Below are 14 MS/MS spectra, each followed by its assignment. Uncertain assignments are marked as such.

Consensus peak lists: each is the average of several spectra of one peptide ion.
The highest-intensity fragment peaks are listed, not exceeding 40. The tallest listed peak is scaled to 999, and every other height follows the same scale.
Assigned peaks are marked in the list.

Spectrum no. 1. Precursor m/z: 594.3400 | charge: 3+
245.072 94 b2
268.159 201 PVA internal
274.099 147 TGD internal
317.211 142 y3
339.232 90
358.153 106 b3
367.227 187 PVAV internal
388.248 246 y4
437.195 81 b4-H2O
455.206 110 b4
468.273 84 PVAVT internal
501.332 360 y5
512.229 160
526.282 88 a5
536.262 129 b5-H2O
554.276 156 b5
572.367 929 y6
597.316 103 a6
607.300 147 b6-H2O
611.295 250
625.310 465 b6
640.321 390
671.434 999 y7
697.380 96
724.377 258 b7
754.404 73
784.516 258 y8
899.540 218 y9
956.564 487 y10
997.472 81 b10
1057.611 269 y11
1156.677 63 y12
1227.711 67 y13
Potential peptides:
* EDIPVAVTGDIVALAGLK - very strong, 99%
Modified residues: none
Bonds covered: 14 of 17
Order not shown by the fragments: E1-D2, G16-K18

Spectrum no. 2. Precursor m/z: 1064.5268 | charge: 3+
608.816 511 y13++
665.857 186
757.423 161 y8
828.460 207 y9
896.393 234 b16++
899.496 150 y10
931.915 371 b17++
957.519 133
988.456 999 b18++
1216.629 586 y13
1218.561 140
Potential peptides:
* GPQAPHHSPYFTINEDALPYGAAGQAALAAR - weak, 60%
* something unlisted - weak, 40%

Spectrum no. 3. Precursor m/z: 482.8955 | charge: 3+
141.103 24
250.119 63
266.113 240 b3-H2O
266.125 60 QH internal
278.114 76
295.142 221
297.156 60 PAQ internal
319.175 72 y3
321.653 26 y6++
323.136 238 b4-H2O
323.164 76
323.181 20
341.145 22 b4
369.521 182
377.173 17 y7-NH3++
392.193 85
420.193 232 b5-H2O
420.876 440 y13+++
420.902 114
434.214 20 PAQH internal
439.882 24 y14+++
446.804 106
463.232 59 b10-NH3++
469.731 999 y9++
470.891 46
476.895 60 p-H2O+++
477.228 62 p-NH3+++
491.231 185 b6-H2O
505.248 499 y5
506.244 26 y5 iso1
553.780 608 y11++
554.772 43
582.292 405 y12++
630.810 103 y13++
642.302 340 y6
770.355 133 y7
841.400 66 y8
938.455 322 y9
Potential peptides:
* EGPGPAPAQHGEGSR - very strong, 99%
Modified residues: none
Bonds covered: 10 of 14
Order not shown by the fragments: P5-A6, G11-E12, G13-R15

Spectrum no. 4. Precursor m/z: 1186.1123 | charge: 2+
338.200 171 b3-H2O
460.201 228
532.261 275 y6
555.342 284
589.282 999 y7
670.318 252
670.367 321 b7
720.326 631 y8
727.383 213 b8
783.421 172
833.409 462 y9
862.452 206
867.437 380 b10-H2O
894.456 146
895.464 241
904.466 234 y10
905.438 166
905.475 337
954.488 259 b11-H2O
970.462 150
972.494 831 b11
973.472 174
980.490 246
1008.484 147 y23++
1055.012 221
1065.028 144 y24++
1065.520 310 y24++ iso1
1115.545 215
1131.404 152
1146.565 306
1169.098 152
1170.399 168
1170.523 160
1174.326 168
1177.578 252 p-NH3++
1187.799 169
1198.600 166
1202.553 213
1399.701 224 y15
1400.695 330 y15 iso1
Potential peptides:
* EILGGISGSASPGEVLALMGPSGSGK - strong, 90%
Modified residues: none
Bonds covered: 10 of 25
Order not shown by the fragments: E1-I2, G4-S7, S9-S11, P12-L16, P21-K26

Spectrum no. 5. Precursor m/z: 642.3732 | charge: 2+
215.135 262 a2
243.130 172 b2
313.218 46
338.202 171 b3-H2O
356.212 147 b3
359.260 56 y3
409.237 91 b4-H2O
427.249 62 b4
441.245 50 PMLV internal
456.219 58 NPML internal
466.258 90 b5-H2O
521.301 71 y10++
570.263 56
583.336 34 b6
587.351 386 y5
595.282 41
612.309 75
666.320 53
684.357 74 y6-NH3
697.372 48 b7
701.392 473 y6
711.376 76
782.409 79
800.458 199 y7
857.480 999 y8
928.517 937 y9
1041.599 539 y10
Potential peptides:
* EILAGVNPMLVK - very strong, 99%
Modified residues: none
Bonds covered: 7 of 11
Order not shown by the fragments: E1-I2, P8-M9, L10-K12

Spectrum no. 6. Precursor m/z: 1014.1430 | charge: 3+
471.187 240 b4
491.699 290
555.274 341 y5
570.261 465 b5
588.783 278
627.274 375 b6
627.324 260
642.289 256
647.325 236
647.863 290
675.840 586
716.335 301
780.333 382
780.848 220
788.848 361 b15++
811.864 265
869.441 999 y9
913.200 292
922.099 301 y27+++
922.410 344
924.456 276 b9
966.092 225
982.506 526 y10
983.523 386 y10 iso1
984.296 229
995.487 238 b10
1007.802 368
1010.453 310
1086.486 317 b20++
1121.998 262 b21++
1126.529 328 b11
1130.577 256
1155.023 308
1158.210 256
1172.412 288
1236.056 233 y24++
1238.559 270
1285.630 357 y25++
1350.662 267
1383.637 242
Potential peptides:
* FEGHVGPVTAMSFSEN[Deamidated]GYFLATAAHDGVK - strong, 90%
Modified residues: deamidation on N16
Bonds covered: 12 of 28
Order not shown by the fragments: F1-E2, G3-H4, P7-T9, S12-E15, N16-F19, T22-A24, H25-K29

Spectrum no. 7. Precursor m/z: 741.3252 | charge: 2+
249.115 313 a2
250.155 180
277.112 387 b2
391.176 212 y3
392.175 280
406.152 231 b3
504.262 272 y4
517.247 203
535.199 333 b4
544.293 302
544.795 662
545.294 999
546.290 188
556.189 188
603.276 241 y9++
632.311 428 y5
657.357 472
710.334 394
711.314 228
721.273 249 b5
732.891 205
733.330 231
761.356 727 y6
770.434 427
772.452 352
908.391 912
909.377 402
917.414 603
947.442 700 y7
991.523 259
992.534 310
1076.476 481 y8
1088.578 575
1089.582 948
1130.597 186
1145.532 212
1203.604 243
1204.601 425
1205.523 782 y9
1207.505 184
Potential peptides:
* FEEEWEQLDEK - very strong, 99%
Modified residues: none
Bonds covered: 7 of 10
Order not shown by the fragments: F1-E2, D9-K11

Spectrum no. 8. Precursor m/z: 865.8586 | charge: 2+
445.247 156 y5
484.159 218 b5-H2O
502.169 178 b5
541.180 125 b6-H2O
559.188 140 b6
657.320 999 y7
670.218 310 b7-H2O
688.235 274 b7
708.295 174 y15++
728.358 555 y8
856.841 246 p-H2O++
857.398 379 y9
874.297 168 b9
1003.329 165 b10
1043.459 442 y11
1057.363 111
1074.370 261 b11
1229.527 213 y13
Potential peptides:
* EGEGEGEGEEAPDAAAGR - strong, 90%
Modified residues: none
Bonds covered: 8 of 17
Order not shown by the fragments: E1-E3, G4-E5, G8-E9, P12-D13, A14-R18

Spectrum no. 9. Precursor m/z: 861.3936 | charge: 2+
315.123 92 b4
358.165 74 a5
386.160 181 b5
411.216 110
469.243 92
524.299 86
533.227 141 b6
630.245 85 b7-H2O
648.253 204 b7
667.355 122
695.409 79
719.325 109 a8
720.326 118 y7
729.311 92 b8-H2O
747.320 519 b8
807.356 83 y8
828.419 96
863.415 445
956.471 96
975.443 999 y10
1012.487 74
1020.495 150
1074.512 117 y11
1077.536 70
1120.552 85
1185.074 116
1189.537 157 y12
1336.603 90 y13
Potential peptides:
* GDAAAFDVPASGDGLC[Carbamidomethyl]AK - strong, 90%
Modified residues: carbamidomethylation on C16
Bonds covered: 7 of 17
Order not shown by the fragments: G1-A4, P9-A10, G12-K18

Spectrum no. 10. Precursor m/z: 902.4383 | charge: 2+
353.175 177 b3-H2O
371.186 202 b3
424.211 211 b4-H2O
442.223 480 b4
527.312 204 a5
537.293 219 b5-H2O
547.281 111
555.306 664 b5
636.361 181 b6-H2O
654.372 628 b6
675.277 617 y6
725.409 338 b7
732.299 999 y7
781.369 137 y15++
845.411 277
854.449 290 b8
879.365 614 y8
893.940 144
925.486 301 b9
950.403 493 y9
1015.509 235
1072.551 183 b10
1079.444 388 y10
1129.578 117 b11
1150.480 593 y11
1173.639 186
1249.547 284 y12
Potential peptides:
* ELQALVAEAFGPGGEC[Carbamidomethyl]R - very strong, 99%
Modified residues: carbamidomethylation on C16
Bonds covered: 10 of 16
From protein: Anthocyanidin 3-O-glucosyltransferase (BZ1, P16166)
Location: 442-458
Order not shown by the fragments: E1-L2, P12-R17

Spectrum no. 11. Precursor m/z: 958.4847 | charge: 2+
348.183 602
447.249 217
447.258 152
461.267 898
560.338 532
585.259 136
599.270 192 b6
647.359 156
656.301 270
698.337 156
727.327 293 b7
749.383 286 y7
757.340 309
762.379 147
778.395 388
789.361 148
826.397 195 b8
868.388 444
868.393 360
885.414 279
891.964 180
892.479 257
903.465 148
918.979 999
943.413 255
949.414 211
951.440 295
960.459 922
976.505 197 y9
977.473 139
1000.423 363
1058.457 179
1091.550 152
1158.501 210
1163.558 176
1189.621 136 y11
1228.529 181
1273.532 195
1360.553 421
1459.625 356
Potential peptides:
* GQDGQLQVNNISGYLPGR - strong, 90%
Modified residues: none
Bonds covered: 5 of 17
Order not shown by the fragments: G1-L6, N10-I11, S12-R18

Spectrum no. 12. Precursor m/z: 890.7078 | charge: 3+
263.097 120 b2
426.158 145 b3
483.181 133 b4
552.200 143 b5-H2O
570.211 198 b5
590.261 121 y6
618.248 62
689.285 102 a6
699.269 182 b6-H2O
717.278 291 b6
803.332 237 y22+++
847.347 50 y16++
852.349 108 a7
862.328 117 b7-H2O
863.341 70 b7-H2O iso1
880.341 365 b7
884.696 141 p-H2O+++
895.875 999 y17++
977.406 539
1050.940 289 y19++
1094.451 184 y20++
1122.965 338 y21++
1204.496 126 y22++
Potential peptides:
* FDYGSFYPSEGDASHC[Carbamidomethyl]FIGEEAGK - strong, 90%
Modified residues: carbamidomethylation on C16
Bonds covered: 8 of 23
Order not shown by the fragments: F1-D2, S9-I18, G19-K24

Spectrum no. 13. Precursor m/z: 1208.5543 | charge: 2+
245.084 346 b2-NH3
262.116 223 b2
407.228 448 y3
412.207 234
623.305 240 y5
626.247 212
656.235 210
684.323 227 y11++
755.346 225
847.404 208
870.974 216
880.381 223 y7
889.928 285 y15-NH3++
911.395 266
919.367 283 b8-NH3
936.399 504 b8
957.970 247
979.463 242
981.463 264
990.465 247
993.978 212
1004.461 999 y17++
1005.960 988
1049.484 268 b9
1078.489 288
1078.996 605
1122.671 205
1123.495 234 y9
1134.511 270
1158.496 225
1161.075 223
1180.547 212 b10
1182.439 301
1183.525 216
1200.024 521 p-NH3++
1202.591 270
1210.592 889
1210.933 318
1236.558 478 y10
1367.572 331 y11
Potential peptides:
* FNFPDDSIIMLNEEQTDPYK - strong, 90%
Modified residues: none
Bonds covered: 9 of 19
Order not shown by the fragments: F1-N2, P4-I8, N12-E13, E14-Q15, T16-D17, P18-K20

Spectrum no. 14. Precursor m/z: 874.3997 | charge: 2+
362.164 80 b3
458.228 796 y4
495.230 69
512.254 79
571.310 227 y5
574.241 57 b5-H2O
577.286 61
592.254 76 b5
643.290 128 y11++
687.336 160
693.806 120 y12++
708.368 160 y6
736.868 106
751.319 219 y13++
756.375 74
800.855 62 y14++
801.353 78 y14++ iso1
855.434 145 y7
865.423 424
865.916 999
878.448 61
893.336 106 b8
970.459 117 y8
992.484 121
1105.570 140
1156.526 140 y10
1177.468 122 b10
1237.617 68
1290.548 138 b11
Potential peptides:
* FVDTEGEDFHLPEGR - very strong, 99%
Modified residues: none
Bonds covered: 10 of 14
Order not shown by the fragments: G6-E7, P12-R15

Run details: Species of origin: Zea mays. How were the ions fragmented? By CID.